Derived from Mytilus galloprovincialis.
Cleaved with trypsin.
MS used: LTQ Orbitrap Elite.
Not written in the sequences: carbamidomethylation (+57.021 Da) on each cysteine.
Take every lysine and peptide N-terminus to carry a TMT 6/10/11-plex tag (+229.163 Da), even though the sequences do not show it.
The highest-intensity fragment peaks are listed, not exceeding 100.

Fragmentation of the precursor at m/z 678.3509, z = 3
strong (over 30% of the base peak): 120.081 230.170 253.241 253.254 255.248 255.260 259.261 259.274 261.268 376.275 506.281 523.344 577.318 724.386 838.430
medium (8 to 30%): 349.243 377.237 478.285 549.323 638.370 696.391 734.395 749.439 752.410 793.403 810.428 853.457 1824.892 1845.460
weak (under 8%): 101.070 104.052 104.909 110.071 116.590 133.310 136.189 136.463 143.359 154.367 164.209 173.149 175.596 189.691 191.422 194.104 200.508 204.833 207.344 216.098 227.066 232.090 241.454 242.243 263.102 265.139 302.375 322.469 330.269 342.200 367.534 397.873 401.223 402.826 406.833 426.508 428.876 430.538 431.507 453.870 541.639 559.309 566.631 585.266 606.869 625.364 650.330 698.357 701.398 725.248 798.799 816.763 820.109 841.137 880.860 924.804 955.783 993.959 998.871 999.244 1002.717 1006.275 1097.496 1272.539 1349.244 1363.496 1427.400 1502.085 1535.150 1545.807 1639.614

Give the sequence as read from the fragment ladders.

In neutral form, the 3+ precursor at m/z 678.3509 has a mass of 2032.031 Da.

y ions: C-terminus first, starting mass water plus a proton (19.018):
y1 376.275: +357.257 = K(+229.16)
y2 523.344: +147.069 = F
y3 638.370: +115.026 = D
y4 752.410: +114.040 = N
y5 853.457: +101.047 = T
MH+ - last y ion: 1179.58 = an unread stretch

b ions read from the N-terminal end; the starting point is a proton (1.007):
b1 377.237: +376.230 = F with the terminal +229.16
b2 506.281: +129.044 = E
b3 577.318: +71.037 = A
b4 724.386: +147.068 = F
b5 838.430: +114.044 = N

The complement of y 853.457 lies 342.16 from b 838.430: an unread stretch

From these steps alone: FEAFN{342.16}TNDFK.

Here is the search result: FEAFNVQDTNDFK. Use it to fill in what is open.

The gap of 342.16 is VQD, calculated 342.154.
Whole peptide: calculated 2032.031 Da, measured 2032.031.

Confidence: 99%
Ions assigned: 577.318 b3, 838.430 b5, 724.386 b4, 506.281 b2, 230.170 whole tag, 120.081 Imm-F, 523.344 y2, 376.275 y1, 638.370 y3, 549.323 a3, 696.391 a4, 752.410 y4, 377.237 b1, 478.285 a2, 349.243 a1, 853.457 y5, 216.098 internal TN, 101.070 Imm-Q, 263.102 internal DF, 559.309 b3-H2O